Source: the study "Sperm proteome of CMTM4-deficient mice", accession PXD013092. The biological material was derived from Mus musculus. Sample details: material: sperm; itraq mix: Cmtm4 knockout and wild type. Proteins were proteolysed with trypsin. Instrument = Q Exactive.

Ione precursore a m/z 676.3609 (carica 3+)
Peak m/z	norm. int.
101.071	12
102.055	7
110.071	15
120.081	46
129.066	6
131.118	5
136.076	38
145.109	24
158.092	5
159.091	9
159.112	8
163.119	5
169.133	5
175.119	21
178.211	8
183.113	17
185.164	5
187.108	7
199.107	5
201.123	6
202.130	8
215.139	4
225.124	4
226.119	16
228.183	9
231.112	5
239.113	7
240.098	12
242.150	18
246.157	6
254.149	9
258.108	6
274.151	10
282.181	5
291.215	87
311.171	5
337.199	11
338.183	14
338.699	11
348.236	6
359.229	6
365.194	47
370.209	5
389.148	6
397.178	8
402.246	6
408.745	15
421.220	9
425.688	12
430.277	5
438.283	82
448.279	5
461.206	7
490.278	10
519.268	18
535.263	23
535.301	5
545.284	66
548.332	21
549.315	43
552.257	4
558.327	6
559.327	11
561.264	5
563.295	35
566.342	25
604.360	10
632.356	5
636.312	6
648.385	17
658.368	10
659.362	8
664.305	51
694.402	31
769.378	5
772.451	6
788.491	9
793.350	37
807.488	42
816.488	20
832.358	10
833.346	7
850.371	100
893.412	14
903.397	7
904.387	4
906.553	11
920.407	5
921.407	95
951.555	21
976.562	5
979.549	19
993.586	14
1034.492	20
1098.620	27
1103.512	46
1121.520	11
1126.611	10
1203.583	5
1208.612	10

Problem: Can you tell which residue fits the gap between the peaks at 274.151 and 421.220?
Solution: Here the gap is 147.069, a match for phenylalanine (F) with its residue mass of 147.068.

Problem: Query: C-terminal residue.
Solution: It is lysine (K).

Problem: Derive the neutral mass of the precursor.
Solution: By the relation M = (m/z − 1.00728) × 3, M is 2026.061 Da.

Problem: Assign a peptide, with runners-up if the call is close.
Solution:
- [iTRAQ4plex]-EFNEEGALSVLQQFK[iTRAQ4plex] (confidence 99%)

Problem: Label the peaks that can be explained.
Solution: b6 850.371 | b7 921.407 | y1 291.215 | y2 438.283 | b4 664.305 | imm(F) 120.081 | b9-H2O 1103.512 | y3-NH3 549.315 | y5 807.488 | b5 793.350 | y4 694.402 | y3 566.342 | cleaved tag 145.109 | b3 535.263 | y3-H2O 548.332 | b8 1034.492 | internal LQ 242.150 | internal LS-H2O 183.113 | a7 893.412 | y7 993.586 | imm(Q) 101.071 | internal EGA-H2O 240.098 | b9 1121.520 | y6 906.553 | b6-H2O 832.358 | b1 274.151 | b2 421.220 | internal SV-CO 159.112 | b7-H2O 903.397 | imm(E) 102.055 | b6-NH3 833.346 | internal SV 187.108 | internal LS 201.123 | a4 636.312 | a1 246.157 | internal EGA 258.108 | internal GA 129.066 | internal LQQ 370.209 | y7-NH3 976.562 | b7-NH3 904.387

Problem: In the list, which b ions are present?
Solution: b1, b2, b3, b4, b5, b6, b7, b8 and b9.